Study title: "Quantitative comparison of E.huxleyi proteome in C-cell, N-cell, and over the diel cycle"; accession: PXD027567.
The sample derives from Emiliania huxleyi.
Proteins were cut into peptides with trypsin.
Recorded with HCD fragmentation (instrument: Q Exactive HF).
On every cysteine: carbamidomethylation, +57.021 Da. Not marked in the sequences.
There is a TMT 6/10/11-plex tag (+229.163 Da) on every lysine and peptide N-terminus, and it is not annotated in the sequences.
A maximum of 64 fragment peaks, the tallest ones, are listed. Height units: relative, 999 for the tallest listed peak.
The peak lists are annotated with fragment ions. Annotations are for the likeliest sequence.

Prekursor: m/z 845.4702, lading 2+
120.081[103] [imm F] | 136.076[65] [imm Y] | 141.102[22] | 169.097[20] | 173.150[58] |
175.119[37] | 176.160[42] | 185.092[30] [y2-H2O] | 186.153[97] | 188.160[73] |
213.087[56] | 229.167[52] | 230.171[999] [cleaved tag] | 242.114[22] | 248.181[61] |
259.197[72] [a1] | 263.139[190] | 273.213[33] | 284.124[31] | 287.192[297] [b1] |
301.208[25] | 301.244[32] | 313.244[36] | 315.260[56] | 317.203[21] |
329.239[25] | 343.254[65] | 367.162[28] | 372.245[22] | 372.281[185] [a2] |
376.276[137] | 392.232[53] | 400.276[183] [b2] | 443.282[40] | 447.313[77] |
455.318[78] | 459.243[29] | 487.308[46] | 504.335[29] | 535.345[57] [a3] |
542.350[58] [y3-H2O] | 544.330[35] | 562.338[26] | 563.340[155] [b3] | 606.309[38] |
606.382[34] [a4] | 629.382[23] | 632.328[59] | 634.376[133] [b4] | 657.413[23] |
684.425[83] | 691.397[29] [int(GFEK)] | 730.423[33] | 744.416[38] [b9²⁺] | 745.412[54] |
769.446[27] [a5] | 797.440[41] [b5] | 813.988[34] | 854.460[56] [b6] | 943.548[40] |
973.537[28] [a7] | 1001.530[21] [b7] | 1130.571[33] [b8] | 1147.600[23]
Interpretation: GIYAYGFEKPS (0.99)
Mods: only the fixed ones | Monoisotopic mass: 1688.9180 Da | Precursor mass error: +4.7 ppm | Matched intensity: 56% | Cleavages seen: 9 of 10 | Cleavage: one end was not made by the enzyme | Order not fixed by the main ion series: P10-S11